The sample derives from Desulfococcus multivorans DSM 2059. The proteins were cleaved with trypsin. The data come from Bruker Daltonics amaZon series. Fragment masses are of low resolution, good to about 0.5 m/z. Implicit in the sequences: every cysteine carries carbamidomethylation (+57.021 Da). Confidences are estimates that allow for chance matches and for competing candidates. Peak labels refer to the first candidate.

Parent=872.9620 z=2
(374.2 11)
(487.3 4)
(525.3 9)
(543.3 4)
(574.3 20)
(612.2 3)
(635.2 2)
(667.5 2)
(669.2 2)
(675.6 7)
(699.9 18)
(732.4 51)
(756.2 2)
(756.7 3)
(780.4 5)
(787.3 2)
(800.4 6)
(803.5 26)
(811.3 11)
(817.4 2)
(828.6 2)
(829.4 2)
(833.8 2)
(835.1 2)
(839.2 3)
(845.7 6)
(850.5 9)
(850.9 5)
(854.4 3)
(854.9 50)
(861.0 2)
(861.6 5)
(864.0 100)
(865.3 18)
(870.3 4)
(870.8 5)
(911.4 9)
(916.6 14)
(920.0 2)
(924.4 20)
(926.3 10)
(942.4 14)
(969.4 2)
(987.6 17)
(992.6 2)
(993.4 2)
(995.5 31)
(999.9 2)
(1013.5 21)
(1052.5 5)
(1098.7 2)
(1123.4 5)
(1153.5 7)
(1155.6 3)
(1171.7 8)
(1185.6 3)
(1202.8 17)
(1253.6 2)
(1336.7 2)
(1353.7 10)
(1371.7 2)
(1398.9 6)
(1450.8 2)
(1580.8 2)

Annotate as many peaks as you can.
374.2 y3 +NLK, 487.3 y4 +I, 574.3 y5 +S, 675.6 y6 +T, 732.4 y7 +G, 803.5 y8 +A, 916.6 y9 +L, 987.6 y10 +A, 1202.8 y12 +SQ, 1398.9 y14 +PV, 699.9 y14 2+, 543.3 b5, 829.4 b8 +SQA, 942.4 b9 +L, 1013.5 b10 +A, 1171.7 b12 +GT, 1371.7 b14 +SI, 1098.7 y11-NH3, 1185.6 y12-NH3, 525.3 b5-H2O, 612.2 b6-H2O, 811.3 b8-H2O, 924.4 b9-H2O, 995.5 b10-H2O, 1052.5 b11-H2O, 1153.5 b12-H2O, 1353.7 b14-H2O, 1580.8 b16-H2O, 864.0 p-H2O 2+

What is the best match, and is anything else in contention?
EGCPVSQALAGTSINLK [very high, 99%]

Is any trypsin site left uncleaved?
Missed sites: 0.

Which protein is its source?
Peroxiredoxin, OsmC subfamily (dsmv_1643, S7TZK9), residues 121 to 137.